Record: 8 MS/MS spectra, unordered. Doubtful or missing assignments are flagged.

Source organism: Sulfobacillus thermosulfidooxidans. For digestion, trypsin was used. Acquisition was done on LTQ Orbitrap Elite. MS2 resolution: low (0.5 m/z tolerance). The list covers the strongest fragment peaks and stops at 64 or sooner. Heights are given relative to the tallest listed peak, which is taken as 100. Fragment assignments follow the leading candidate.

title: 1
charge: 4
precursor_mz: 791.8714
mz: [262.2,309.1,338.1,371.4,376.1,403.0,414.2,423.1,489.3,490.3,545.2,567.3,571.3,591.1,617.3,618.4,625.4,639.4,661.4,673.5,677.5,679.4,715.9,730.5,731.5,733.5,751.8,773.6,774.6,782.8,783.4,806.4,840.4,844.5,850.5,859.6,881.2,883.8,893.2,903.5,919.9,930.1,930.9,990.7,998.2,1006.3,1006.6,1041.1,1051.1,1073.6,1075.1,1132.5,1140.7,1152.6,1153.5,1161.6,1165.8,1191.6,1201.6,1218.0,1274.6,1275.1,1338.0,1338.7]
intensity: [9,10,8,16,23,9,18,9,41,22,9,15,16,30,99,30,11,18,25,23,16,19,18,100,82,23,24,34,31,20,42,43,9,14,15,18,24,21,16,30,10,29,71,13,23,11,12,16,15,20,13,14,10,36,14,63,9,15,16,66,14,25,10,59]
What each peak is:
y2 262.2
y3 376.1
y4 489.3
y5 617.3
y5 isotope 618.4
b5 625.4
y6 730.5
b7 840.4
y27^3+ 1006.6
b21-H2O^2+ 1152.6
b21^2+ 1161.6
b22^2+ 1218.0
b23^2+ 1274.6
b24^2+ 1338.7
Hits:
* FESNFNTQ[Deamidated]ATNRNTDGSTDYGILQINSR (20%)
* FESNFNTQATNRN[Deamidated]TDGSTDYGILQINSR (20%)
* FESNFNTQATN[Deamidated]RNTDGSTDYGILQINSR (20%)
* FESNFN[Deamidated]TQATNRNTDGSTDYGILQINSR (5%)
* none of these (35%)
Localization is not certain.

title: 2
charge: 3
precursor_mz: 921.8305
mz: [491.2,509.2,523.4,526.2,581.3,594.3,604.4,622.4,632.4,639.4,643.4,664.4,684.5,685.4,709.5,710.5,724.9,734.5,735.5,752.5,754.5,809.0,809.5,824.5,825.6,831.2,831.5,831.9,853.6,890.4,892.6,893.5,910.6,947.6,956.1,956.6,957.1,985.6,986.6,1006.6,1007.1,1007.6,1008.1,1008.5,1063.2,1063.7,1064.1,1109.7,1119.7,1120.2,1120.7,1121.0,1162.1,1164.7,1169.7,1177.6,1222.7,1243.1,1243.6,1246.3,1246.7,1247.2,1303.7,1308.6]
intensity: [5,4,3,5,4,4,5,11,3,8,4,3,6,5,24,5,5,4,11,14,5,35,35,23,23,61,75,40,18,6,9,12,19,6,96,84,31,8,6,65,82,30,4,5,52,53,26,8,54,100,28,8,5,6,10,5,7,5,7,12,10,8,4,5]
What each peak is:
b6-NH3 509.2
b6 526.2
b7-NH3 622.4
b7 639.4
y6 709.5
y6 isotope 710.5
b8-H2O 734.5
b8-NH3 735.5
b8 752.5
y7 824.5
y25^3+ 831.5
b9 853.6
b10-H2O 892.6
b10-NH3 893.5
b10 910.6
y19^2+ 956.1
y20^2+ 1006.6
y21^2+ 1063.2
y10 1109.7
y22^2+ 1119.7
y11 1222.7
y25^2+ 1246.3
Hits:
* ASNPGVLLTGPGAGTFTLTALN[Deamidated]GVLHQR (85%)
* ASNPGVLLTGPGAGTFTLTALNGVLHQ[Deamidated]R (10%)
Localization is not certain.
Theoretical neutral mass: 2762.4715 Da
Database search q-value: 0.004
Source protein: Lipoprotein (SAMN00768000_0256, A0A1W1W707)
Protein positions: 83-110
Protein's organism: Sulfobacillus thermosulfidooxidans
Order not shown by the fragments: A1-N3, P4-V6, P11-T17, T19-L21, G23-R28

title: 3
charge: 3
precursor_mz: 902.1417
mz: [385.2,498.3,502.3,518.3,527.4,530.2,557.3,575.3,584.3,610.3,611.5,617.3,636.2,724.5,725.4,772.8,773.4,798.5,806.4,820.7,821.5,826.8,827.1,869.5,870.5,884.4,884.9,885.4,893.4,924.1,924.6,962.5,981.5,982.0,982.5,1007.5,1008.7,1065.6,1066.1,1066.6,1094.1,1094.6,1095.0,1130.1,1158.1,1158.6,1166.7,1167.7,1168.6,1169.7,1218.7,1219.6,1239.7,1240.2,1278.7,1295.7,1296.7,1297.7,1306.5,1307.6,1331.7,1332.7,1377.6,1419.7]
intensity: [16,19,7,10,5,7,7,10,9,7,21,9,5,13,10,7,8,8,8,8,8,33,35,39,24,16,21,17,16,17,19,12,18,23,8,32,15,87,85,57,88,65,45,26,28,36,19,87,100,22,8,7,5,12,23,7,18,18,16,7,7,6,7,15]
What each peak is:
b5 518.3
b6-H2O 557.3
b6 575.3
y23^3+ 772.8
y24^3+ 827.1
y8 893.4
y17^2+ 924.1
y18^2+ 981.5
y20^2+ 1065.6
y21^2+ 1094.1
y23^2+ 1158.6
y11 1218.7
y11 isotope 1219.6
y24^2+ 1239.7
y12 1331.7
y12 isotope 1332.7
Hits:
* LLYGAGPAN[Deamidated]GTLMILPIDQGLEHGPR (60%)
* none of these (40%)

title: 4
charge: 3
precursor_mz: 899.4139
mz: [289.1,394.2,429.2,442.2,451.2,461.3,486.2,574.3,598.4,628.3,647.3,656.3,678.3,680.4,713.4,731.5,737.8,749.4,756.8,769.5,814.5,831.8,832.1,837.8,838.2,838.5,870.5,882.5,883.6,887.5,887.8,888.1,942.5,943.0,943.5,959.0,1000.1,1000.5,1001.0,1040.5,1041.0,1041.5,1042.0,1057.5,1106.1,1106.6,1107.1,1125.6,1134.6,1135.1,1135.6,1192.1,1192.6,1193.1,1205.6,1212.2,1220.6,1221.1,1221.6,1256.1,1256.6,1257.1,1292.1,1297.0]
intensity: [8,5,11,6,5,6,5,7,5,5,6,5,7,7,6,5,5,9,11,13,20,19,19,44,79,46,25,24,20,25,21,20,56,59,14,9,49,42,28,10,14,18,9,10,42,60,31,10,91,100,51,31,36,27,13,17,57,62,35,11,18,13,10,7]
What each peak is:
y2 289.1
b5 429.2
y4 461.3
b6 486.2
y5 574.3
y11^2+ 656.3
b8-H2O 680.4
y20^3+ 737.8
y21^3+ 756.8
y13^2+ 769.5
b17^2+ 814.5
y24^3+ 838.2
y15^2+ 870.5
y17^2+ 942.5
y18^2+ 1000.1
y19^2+ 1057.5
y20^2+ 1106.1
y21-H2O^2+ 1125.6
y21^2+ 1134.6
y22^2+ 1192.1
y23^2+ 1220.6
y24^2+ 1256.1
y25^2+ 1292.1
Hits:
* NAAGDGPDN[Deamidated]GSSDLILEVMHQIGDNR (75%)
* none of these (25%)

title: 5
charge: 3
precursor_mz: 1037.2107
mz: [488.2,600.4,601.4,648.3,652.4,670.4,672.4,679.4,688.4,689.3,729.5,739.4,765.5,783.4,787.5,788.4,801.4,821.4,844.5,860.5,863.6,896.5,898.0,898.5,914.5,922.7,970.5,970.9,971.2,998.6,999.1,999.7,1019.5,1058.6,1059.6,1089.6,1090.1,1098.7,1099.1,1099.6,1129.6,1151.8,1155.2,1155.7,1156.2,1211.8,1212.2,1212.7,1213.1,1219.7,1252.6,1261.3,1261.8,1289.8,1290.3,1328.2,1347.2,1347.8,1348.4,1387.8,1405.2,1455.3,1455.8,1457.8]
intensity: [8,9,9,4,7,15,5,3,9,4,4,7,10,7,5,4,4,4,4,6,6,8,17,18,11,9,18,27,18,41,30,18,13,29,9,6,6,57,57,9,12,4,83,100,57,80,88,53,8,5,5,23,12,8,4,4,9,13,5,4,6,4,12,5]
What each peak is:
y5-H2O 648.3
b7-H2O 670.4
b7 688.4
b7 isotope 689.3
y13^2+ 729.5
b8-H2O 783.4
b8 801.4
b9-H2O 896.5
b9 914.5
y27^3+ 970.9
y18^2+ 998.6
y9 1058.6
y9 isotope 1059.6
y20-H2O^2+ 1089.6
y20^2+ 1098.7
y10 1129.6
y21^2+ 1155.2
y22^2+ or b12 1211.8
y23^2+ 1261.3
y24^2+ 1289.8
y25^2+ 1347.2
y27^2+ 1455.3
y13 1457.8
Hits:
* TVTDN[Deamidated]GVIIEAPLNITSQLAPHASQLYSR (85%)
* none of these (15%)
Theoretical neutral mass: 3108.6091 Da
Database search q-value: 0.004
Source protein: proton-translocating NAD(P)(+) transhydrogenase (SAMN00768000_2754, A0A1W1WJW7)
Protein positions: 306-334
Protein's organism: Sulfobacillus thermosulfidooxidans
Order not shown by the fragments: T1-V2, T3-D4, E10-A11, P12-T16, S17-L19, P21-R29

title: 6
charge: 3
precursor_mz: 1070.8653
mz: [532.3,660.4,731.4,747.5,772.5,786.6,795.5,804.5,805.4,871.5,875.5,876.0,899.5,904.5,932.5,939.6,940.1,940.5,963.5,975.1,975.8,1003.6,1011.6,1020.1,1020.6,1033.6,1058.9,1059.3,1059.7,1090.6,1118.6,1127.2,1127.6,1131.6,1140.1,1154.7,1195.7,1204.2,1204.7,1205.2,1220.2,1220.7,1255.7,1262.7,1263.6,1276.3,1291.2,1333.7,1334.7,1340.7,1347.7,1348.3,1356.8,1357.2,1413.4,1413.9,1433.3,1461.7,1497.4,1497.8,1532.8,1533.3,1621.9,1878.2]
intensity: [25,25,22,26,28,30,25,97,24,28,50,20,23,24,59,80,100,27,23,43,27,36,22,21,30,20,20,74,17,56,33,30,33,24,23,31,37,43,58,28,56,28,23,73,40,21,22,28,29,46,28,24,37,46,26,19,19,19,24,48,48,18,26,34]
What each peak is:
y13^2+ 731.4
b7 772.5
y14-H2O^2+ 786.6
y14^2+ 795.5
b15^2+ 875.5
y8 904.5
b16^2+ 939.6
b25^3+ 975.1
b9-H2O 1011.6
y9 1033.6
y21^2+ 1220.2
y12 1333.7
y12 isotope 1334.7
y23^2+ 1340.7
y13 1461.7
b26^2+ 1497.4
b27^2+ 1532.8
b14 1621.9
Hits:
* ATTEQQIQELQTHIQQTQAEQDKLMAAQ (90%)
Theoretical neutral mass: 3209.5623 Da
Source protein: Phage shock protein A (PspA) family protein (SAMN00768000_2936, A0A1W1WKA2)
Protein positions: 96-123
Protein's organism: Sulfobacillus thermosulfidooxidans
Order not shown by the fragments: A1-Q5, Q6-I7, Q8-I14, T17-A19, Q21-M25

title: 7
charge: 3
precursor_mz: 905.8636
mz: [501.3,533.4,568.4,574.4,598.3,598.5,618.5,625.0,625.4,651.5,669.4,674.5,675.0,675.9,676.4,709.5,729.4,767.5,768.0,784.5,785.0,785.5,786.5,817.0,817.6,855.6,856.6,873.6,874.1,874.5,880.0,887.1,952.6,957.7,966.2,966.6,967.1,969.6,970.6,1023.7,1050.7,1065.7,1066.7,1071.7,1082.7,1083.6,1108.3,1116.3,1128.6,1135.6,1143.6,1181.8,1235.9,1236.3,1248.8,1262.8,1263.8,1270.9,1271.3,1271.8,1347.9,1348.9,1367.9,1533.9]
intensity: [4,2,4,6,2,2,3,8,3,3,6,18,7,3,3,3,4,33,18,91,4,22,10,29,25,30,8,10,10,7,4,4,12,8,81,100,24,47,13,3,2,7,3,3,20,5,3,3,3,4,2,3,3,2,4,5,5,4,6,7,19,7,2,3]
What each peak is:
y5 574.4
b6 598.3
b12^2+ 625.0
b7-H2O 651.5
b13^2+ 674.5
b14^2+ 767.5
y7 784.5
b15^2+ 817.0
y8 855.6
y8 isotope 856.6
b16^2+ 873.6
y9-NH3 952.6
b18^2+ 966.2
y9 969.6
y9 isotope 970.6
y18^2+ 1023.7
y10-NH3 1065.7
y10-NH3 isotope 1066.7
y10 1082.7
y10 isotope 1083.6
y20^2+ 1116.3
b11 1135.6
y11 1181.8
b12 1248.8
b24^2+ 1270.9
b13 1347.9
b13 isotope 1348.9
y12 1367.9
b14 1533.9
Hits:
* LVGTLNAPIQQLVWVLNAPLTNLAR at M+1 (98%)
Theoretical neutral mass: 2713.5643 Da
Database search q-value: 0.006
Source protein: Large ribosomal subunit protein uL10 (rplJ, A0A1W1W9G2)
Protein positions: 137-161
Protein's organism: Sulfobacillus thermosulfidooxidans
Order not shown by the fragments: L1-L5, P8-Q11, P19-L20, T21-A24

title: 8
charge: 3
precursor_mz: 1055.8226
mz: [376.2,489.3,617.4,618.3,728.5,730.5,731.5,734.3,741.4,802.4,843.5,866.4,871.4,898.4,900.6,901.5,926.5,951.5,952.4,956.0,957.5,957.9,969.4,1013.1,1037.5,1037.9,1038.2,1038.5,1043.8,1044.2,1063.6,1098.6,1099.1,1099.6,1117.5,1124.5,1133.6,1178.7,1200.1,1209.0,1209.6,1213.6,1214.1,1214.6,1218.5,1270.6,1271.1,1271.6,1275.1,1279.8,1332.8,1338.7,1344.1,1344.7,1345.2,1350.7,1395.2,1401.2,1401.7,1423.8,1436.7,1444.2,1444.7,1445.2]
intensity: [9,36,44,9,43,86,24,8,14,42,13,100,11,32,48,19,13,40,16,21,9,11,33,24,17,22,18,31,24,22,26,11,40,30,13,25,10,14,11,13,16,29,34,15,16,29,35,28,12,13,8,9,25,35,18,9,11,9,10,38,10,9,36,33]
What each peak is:
y3 376.2
y4 489.3
y5 617.4
y5 isotope 618.3
y6 730.5
y6 isotope 731.5
y7 843.5
b15^2+ 871.4
y8 900.6
y8 isotope 901.5
y17^2+ 956.0
y18^2+ 1013.1
y9 1063.6
y20^2+ 1099.1
y10 1178.7
b22-H2O^2+ 1209.0
y22^2+ 1213.6
b22^2+ 1218.5
y23^2+ 1270.6
y11 1279.8
b24^2+ 1338.7
y24^2+ 1344.1
b25^2+ 1395.2
y25^2+ 1401.2
y13 1423.8
y26^2+ 1444.7
Hits:
* FESNFNTQATNRN[Deamidated]TDGSTDYGILQINSR at M+1 (35%)
* FESNFN[Deamidated]TQATNRN[Deamidated]TDGSTDYGILQINSR (20%)
* FESN[Deamidated]FNTQATNRN[Deamidated]TDGSTDYGILQINSR (15%)
* FESNFNTQ[Deamidated]ATNRN[Deamidated]TDGSTDYGILQINSR (10%)
* none of these (20%)